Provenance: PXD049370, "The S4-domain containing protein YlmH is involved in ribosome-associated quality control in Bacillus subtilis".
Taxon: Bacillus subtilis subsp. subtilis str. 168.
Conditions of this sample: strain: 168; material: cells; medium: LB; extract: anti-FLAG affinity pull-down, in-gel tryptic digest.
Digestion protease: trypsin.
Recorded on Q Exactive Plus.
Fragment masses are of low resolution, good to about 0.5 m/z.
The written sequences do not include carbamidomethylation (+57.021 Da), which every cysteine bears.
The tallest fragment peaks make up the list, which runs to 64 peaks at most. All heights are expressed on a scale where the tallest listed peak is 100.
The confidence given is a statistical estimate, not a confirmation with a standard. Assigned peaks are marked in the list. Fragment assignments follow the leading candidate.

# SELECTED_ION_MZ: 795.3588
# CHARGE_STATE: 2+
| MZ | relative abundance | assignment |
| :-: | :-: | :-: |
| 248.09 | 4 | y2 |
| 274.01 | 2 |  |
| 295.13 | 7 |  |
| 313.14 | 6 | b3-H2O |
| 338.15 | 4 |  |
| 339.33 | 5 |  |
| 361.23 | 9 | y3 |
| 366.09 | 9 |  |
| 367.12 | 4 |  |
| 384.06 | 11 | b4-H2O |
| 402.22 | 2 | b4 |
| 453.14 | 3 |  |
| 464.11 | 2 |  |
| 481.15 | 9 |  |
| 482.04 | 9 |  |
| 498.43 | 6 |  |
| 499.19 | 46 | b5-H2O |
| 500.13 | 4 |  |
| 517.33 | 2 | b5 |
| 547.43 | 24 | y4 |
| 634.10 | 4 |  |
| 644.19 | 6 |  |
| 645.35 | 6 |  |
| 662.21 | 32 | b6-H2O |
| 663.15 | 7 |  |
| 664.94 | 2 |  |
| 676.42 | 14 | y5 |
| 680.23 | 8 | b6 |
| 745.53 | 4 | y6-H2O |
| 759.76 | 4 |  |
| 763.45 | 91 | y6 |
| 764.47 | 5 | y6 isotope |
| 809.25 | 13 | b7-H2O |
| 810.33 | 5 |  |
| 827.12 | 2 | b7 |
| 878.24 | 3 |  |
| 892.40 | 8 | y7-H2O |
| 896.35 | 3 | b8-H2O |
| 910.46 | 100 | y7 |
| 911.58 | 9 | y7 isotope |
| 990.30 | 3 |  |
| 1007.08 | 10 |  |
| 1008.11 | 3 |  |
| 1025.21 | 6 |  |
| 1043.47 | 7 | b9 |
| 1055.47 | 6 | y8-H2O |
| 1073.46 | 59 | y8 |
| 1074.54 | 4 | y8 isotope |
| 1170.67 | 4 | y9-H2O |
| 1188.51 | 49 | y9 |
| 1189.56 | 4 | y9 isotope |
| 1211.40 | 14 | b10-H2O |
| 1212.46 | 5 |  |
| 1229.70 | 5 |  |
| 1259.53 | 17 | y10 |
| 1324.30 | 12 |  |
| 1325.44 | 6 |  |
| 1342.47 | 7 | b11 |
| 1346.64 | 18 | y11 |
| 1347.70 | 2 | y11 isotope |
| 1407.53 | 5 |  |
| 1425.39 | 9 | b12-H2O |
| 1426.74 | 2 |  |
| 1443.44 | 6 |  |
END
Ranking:
- ENSADYFSEWLTK | 0.99
Elemental formula: C72H100N16O25
Theoretical neutral mass: 1588.7046 Da
Explained intensity: 78%
Cleavages seen: 10 of 12
Source protein: Methyl-accepting chemotaxis protein McpA (mcpA, P39214)
Location: 71-83
Measured neutral mass: 1588.703 Da
Residues whose order the peaks leave open: E1-N2, T12-K13